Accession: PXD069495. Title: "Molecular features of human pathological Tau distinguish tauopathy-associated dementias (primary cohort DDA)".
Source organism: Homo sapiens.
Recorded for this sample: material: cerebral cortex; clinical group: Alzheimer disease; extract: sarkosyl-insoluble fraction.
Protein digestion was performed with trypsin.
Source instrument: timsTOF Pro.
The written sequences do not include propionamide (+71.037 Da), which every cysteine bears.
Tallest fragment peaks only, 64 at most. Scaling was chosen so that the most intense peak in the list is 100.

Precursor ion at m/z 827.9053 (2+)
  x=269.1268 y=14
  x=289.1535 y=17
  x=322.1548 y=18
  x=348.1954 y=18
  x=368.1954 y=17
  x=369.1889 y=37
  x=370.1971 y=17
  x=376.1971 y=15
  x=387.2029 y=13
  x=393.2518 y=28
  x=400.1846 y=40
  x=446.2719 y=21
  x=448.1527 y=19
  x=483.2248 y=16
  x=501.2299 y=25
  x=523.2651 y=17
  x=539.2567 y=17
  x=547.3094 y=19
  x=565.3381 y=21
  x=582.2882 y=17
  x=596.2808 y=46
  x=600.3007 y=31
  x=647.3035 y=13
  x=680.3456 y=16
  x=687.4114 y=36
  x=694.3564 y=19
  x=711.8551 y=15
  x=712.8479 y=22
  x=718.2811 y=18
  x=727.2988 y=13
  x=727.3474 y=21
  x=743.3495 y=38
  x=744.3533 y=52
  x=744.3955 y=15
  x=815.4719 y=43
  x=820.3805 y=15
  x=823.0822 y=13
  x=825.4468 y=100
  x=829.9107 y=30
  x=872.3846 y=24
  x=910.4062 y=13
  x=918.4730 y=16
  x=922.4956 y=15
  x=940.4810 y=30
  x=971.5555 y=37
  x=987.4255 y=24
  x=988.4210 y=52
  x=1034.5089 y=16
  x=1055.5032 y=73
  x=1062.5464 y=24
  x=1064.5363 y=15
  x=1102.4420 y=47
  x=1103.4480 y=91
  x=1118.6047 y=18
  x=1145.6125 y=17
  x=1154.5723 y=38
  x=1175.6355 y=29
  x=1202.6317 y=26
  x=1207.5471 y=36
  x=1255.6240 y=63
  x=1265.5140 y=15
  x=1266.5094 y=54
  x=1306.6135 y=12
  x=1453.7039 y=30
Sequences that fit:
#1 DVGQTVDDPYATFVK 0.99
Calculated mass: 1653.7886 Da
Precursor error: +4.5 ppm
Bonds covered: 7 of 14
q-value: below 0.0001
Source protein: Cofilin-1 (CFL1, P23528)
Peptide ends: one end was not made by the enzyme
Order not shown by the fragments: D1-Q4, P9-Y10, A11-T12, F13-K15
Fragment annotation:
y7: 825.4468
y9: 1055.5032
y11: 1255.6240
b4: 400.1846
y10: 1154.5723
b6: 600.3007
y8: 940.4810
y3: 393.2518
b5: 501.2299
y5: 565.3381
internal TFV: 348.1954
b6-18: 582.2882
b5-18: 483.2248
y13-18^2: 711.8551